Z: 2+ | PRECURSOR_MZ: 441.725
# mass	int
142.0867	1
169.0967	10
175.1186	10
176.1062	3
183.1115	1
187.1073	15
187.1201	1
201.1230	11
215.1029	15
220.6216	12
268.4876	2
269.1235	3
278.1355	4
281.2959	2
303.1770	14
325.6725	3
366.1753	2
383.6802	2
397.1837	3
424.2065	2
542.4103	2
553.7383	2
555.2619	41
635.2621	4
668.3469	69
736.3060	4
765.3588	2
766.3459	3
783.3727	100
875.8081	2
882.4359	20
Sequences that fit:
* VDLDHQR | 99%
Modifications: none
Chemical formula: C36H59N13O13
Matched intensity: 82%
Cleavages seen: 5 of 6
Neutral mass: 881.435 Da
Peptide ends: one end was not made by the enzyme
Peak identities: {"y1": 175.1186, "a2": 187.1073, "b2": 215.1029, "y4^2": 278.1355, "y2": 303.1770, "y5-18^2": 325.6725, "int(LDH)": 366.1753, "y6-17^2": 383.6802, "y4": 555.2619, "y5": 668.3469, "y6-18": 765.3588, "y6-17": 766.3459, "y6": 783.3727, "precursor": 882.4359}

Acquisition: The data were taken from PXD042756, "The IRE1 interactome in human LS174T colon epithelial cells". Species of origin: Homo sapiens. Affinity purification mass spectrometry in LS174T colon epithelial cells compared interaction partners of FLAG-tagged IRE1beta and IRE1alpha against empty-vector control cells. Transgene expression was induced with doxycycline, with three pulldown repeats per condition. Proteins were digested with trypsin. Spectra were acquired on Q Exactive. The software merged each recognised isotope cluster into one peak at charge 1.